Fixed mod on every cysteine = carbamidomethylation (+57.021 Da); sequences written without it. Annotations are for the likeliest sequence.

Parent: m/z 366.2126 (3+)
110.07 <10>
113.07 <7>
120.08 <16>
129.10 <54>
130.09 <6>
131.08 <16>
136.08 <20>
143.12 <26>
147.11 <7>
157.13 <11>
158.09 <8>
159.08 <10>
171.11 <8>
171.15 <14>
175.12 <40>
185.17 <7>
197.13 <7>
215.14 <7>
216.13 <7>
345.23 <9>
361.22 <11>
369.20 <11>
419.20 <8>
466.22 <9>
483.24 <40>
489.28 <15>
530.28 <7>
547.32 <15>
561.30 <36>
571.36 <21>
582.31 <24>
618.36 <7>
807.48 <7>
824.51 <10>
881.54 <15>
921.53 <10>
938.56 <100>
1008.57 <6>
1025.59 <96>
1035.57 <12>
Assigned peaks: 131.08 [a2], 158.09 [y1-NH3], 159.08 [b2], 175.12 [y1], 361.22 [y3], 571.36 [y5], 807.48 [y7-NH3], 824.51 [y7], 881.54 [y8], 921.53 [y9-NH3], 938.56 [y9], 1025.59 [y10]
Possible identities:
1. ASGGPRPLSVR [very strong]
PTMs: none
Molecular formula: C46H81N17O14
Monoisotopic mass: 1095.6149 Da
Mass error: +1.0 ppm
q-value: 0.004
From protein: Uncharacterized protein (Tb10.61.2220, Q388F3)
Location: 179-189
Protein's organism: Trypanosoma brucei
Observed mass: 1095.616 Da

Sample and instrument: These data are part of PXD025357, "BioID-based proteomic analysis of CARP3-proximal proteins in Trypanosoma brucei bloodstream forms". The sample was prepared from Trypanosoma brucei. Sample conditions: material: cells; time: bloodstream form. Proteolysis was carried out with trypsin. The mass spectrometer used for acquisition was Q Exactive. Multiply charged fragments may be listed at their singly charged m/z, since the data were charge-deconvoluted.